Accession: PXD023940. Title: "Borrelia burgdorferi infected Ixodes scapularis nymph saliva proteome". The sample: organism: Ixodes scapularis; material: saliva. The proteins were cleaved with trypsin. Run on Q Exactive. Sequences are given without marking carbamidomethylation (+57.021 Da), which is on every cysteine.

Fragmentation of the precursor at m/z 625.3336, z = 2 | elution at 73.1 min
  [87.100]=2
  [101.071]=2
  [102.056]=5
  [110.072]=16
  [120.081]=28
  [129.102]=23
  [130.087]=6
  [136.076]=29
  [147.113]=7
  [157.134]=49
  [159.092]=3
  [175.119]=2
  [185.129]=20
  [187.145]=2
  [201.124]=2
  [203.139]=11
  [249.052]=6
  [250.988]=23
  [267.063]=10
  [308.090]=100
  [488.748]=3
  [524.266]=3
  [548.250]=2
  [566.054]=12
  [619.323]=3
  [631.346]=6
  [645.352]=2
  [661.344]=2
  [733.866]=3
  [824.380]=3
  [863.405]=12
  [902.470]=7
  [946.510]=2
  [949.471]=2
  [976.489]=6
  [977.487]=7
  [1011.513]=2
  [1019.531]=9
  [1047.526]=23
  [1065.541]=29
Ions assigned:
immonium Y	136.076
a2	157.134
b2	185.129
y2	203.139
b8^2	488.748
b9^2	524.266
b5	619.323
y6	631.346
y8	902.470
b8	976.489
b8+i	977.487
a9	1019.531
b9	1047.526
y9	1065.541
Assignment: AIYDRPPYALA [99%]
Intensity explained: 42%
Bond coverage: 5 of 10
Stretches of unproven order: A1-I2, D4-R5, P6-Y8, L10-A11